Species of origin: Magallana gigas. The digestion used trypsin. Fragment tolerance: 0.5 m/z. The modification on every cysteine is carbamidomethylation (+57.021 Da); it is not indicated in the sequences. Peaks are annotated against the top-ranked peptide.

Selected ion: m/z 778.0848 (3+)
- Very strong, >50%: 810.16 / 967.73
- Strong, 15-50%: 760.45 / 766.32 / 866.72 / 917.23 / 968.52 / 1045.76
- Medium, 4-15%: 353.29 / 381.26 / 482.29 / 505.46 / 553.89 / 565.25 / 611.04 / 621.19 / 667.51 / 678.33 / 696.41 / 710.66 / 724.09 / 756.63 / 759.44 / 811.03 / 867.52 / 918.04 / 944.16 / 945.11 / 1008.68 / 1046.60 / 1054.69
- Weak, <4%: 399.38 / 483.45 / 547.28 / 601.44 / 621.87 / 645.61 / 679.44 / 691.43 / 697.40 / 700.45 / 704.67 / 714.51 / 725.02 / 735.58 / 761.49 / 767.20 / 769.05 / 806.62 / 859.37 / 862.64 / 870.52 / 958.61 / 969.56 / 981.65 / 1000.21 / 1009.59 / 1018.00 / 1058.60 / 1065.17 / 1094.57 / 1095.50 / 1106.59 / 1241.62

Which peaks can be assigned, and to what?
{"759.44": "y7", "1106.59": "y10 +PHI", "611.04": "y11²⁺ +N", "667.51": "y12²⁺ +I", "724.09": "y13²⁺ +I", "810.16": "y15²⁺ +GD", "866.72": "y16²⁺ +I", "917.23": "y17²⁺ +T", "967.73": "y18²⁺ +T", "678.33": "y19³⁺ +V", "1045.76": "y20²⁺ +G", "399.38": "b4", "601.44": "b6 +TT", "714.51": "b7 +I", "381.26": "b4-H2O", "482.29": "b5-H2O", "696.41": "b7-H2O", "1094.57": "b11-H2O", "483.45": "b5-H2O+i", "697.40": "b7-H2O+i", "1095.50": "b11-H2O+i"}

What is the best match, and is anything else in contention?
EIGVTTIGDIINPHIPLESDAK
Confidence: very high

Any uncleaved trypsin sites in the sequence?
Missed cleavages: none.